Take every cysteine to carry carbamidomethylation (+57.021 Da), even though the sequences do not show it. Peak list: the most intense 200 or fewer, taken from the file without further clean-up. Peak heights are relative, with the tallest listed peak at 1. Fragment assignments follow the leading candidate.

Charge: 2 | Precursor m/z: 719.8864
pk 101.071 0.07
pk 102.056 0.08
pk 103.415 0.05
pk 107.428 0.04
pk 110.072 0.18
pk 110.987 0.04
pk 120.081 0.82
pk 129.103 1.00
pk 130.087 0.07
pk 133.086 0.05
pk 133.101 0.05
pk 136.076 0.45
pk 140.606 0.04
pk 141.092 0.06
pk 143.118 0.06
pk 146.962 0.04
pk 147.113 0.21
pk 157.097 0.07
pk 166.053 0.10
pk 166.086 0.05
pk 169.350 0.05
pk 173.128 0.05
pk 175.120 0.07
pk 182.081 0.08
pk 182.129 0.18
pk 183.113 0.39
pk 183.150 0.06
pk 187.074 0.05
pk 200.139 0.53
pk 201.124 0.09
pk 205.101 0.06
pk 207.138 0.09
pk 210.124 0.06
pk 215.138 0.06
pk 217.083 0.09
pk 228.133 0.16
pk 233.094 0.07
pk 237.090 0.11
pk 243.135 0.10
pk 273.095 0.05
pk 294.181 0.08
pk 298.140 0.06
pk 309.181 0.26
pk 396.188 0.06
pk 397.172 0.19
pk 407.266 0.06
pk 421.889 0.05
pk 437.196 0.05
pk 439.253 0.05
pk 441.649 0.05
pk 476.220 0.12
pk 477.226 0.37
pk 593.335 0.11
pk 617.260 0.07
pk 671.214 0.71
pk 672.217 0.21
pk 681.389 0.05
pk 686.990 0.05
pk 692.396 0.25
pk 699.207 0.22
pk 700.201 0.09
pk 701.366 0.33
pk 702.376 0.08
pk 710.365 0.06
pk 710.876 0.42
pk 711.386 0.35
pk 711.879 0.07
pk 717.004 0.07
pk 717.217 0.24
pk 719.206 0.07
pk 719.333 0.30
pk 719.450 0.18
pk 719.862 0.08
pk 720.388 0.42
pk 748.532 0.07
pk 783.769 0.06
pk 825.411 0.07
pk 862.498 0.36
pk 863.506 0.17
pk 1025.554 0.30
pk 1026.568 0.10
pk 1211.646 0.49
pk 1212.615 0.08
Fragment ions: 147.113 y1+, 294.181 y2+, 407.266 y3+, 593.335 y5+, 692.396 y6+, 862.498 y8+, 1025.554 y9+, 1211.646 y11+, 228.133 b2+, 129.103 y1-H2O+, 130.087 y1-NH3+, 210.124 b2-H2O+, 396.188 b4-H2O+, 397.172 b4-NH3+, 617.260 b6-NH3+, 101.071 a1+, 200.139 a2+, 710.876 parent-H2O++, 120.081 F immonium, 136.076 Y immonium, 863.506 y8+ isotope
Plausible peptides:
#1 QVADYGIVADLFK, 0.99
Modifications: none; Calculated mass: 1437.7504 Da; Error: +5.5 ppm; Share of listed intensity explained: 44%; Bonds covered: 8 of 12; Source protein: Electron transfer flavoprotein subunit alpha, mitochondrial (ETFA, P13804); Species: Homo sapiens

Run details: Biological source: Homo sapiens. Recorded for this sample: material: glioblastoma cell line cells. Fragmentation: HCD.